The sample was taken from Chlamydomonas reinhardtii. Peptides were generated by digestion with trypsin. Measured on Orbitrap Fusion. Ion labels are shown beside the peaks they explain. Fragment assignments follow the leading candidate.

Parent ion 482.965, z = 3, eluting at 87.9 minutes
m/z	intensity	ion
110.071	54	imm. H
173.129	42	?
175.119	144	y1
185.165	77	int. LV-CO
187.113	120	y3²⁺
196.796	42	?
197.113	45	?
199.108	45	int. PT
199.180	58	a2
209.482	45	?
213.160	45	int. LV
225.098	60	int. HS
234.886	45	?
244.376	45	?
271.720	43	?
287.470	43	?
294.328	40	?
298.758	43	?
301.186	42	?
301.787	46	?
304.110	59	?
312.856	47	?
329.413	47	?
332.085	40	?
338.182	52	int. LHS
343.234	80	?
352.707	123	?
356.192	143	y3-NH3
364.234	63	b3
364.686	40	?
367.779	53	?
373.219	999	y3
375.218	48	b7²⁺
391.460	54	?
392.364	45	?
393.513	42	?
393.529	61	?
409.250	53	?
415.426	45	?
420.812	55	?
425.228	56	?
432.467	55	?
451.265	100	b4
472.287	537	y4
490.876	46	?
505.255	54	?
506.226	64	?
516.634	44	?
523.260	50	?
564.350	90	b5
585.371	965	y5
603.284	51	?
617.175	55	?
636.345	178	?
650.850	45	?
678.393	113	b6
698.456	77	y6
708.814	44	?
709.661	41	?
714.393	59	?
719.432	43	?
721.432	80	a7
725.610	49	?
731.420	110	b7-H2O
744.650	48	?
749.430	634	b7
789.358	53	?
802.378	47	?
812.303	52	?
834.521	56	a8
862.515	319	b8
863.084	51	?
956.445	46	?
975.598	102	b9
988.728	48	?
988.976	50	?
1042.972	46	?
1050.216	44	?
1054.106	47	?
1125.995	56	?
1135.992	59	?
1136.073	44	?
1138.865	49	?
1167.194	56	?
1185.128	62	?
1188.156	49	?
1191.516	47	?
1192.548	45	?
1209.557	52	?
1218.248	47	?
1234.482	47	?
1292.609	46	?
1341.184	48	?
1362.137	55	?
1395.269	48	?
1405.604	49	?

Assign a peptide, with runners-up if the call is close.
ILHSINALLVPTR
ID confidence: very high, 99%
Could also be: none in contention

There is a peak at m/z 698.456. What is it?
The peak at m/z 698.456 comes from y6, that is, the last 6 residues (LLVPTR), charge 1+.

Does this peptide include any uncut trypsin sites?
Zero.